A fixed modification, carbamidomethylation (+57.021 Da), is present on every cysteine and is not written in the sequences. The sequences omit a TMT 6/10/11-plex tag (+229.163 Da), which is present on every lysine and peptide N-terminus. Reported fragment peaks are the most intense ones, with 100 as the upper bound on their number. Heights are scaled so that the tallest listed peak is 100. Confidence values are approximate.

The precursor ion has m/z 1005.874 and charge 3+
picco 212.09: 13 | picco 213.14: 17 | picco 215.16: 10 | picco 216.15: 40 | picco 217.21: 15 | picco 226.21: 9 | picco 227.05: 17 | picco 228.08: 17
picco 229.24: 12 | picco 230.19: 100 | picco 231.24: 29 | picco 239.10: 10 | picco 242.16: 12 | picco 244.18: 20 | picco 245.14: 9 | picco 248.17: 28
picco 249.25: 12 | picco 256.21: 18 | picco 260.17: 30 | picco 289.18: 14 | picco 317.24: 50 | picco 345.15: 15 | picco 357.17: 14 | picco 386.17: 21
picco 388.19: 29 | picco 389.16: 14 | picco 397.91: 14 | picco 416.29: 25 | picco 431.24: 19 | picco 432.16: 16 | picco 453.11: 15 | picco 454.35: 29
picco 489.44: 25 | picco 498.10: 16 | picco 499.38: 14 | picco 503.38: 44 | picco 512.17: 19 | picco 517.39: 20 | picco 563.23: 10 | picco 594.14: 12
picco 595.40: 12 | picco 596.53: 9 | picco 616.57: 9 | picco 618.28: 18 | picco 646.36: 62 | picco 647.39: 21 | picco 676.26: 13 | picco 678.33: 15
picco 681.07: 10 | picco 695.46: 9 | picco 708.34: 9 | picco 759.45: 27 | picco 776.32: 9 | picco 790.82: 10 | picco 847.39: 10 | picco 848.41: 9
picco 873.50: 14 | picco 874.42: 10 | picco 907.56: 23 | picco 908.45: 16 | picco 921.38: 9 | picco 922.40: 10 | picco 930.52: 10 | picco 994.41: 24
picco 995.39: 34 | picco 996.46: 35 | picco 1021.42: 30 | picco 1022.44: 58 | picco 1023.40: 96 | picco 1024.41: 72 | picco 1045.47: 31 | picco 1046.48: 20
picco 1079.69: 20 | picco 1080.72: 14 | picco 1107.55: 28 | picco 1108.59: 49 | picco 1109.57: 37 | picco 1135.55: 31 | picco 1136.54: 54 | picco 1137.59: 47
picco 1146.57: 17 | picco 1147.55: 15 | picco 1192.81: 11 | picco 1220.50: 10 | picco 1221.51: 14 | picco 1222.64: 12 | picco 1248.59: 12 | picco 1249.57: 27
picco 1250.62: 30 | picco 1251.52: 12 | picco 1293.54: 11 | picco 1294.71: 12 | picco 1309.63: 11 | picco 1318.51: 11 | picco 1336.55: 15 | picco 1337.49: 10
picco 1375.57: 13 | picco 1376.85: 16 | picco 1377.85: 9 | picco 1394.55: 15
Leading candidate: SVTELNGDTITNTM[+15.9949]TLGDIVYKR, near certain
Calculated mass: 3014.6000 Da; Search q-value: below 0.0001; Source protein: Fatty acid-binding protein, liver (Fabp1, P12710); Species: Mus musculus; Observed mass: 3014.600 Da; Residues the ladder does not order: I10-T11, N12-T15, I19-V20, Y21-R23
Fragment annotation: 289.18 a1, 317.24 b1, 388.19 a2, 416.29 b2, 499.38 b3-H2O, 517.39 b3, 646.36 b4, 647.39 b4 M+1, 681.07 b11++, 695.46 y3, 759.45 b5, 873.50 b6, 874.42 b6 M+1, 907.56 y5, 908.45 y5 M+1, 930.52 b7, 1022.44 y6, 1045.47 b8, 1046.48 b8 M+1, 1079.69 y7, 1080.72 y7 M+1, 1146.57 b9, 1147.55 b9 M+1, 1192.81 y8

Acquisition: The sample is from Mus musculus. Cleavage enzyme: trypsin. Spectrometer: Orbitrap Eclipse. Fragment masses are of low resolution, good to about 0.5 m/z.